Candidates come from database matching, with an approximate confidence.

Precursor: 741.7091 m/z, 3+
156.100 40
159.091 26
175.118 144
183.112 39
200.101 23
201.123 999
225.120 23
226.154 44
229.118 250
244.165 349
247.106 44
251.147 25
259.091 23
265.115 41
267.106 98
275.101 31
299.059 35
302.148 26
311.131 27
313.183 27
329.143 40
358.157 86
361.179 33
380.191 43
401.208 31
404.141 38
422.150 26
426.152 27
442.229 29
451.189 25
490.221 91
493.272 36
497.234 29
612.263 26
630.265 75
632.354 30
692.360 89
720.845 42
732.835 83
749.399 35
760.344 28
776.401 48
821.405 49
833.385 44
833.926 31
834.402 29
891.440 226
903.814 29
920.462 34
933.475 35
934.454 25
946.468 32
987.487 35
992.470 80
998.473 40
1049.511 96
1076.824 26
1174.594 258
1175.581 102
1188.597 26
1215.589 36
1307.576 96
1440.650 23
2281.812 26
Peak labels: 244.165 is y2, 632.354 is y6, 776.401 is y8, 891.440 is y9, 1174.594 is y12, 720.845 is y14++, 833.926 is y16++, 933.475 is y18++, 229.118 is b2, 358.157 is b3, 920.462 is b8, 1049.511 is b9, 226.154 is y2-H2O, 380.191 is y8-NH3++, 1215.589 is b11-H2O, 201.123 is a2, 200.101 is internal AQ, 251.147 is internal IH, 267.106 is internal HE, 311.131 is internal EAQ-H2O, 313.183 is internal AQL, 329.143 is internal EAQ, 442.229 is internal IEAQ, 451.189 is internal HEPS, 493.272 is internal LIHE
First choice: DIEAQLIHEPSVN(deam)GSSTTVPK
How sure: 0.90
Mods: deamidation on N13
Chemical formula: C95H155N25O36
Theoretical neutral mass: 2222.1067 Da
Error: -0.5 ppm
Matched intensity: 63%
Bonds covered: 10 of 20
Organism: Mus musculus
Neutral mass: 2222.105 Da
Stretches of unproven order: D1-I2, A4-Q5, P10-V12, G14-S15, S16-V19, P20-K21

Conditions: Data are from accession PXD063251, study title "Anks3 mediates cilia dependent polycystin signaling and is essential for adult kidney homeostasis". Species of origin: Mus musculus. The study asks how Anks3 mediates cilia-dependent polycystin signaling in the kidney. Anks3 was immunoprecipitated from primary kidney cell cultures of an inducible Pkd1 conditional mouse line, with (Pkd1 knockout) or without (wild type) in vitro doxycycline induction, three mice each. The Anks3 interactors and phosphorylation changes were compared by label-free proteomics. Recorded for this sample: strain: Pkd1 flox/flox; Pax8rtTA; TetOCre; material: primary kidney cell culture; extract: anti-Anks3 immunoprecipitate, 75 kDa gel band. The enzyme used for digestion was trypsin. These spectra were measured on Q Exactive Plus.